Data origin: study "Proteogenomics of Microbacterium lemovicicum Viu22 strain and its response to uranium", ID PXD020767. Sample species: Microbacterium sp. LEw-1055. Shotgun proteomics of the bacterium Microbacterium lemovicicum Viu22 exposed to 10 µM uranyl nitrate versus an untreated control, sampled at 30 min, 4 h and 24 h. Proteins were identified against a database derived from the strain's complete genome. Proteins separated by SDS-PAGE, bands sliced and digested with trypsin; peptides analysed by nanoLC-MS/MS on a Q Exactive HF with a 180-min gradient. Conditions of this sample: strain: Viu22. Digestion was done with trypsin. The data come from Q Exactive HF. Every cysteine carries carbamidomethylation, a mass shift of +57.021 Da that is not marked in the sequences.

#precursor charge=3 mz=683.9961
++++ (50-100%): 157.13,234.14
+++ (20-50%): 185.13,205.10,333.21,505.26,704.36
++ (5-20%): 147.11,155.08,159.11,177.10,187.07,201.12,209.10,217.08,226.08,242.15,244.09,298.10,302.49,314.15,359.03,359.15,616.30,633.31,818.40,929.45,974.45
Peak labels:
147.11: y1
234.14: y2
333.21: y3
505.26: y5
704.36: y7
818.40: y8
185.13: b2
616.30: y6-NH3
157.13: a2
177.10: GF-CO internal
187.07: DA internal
205.10: GF internal
217.08: TD internal
242.15: IQ internal
244.09: DAG internal
314.15: QNA internal
Candidate: ALTDAGFEADIQNAQGDVSK (prob. 0.90)
Observed mass: 2048.966 Da
Stretches of unproven order: A1-L2, T3-Q12, A14-Q15, G16-D17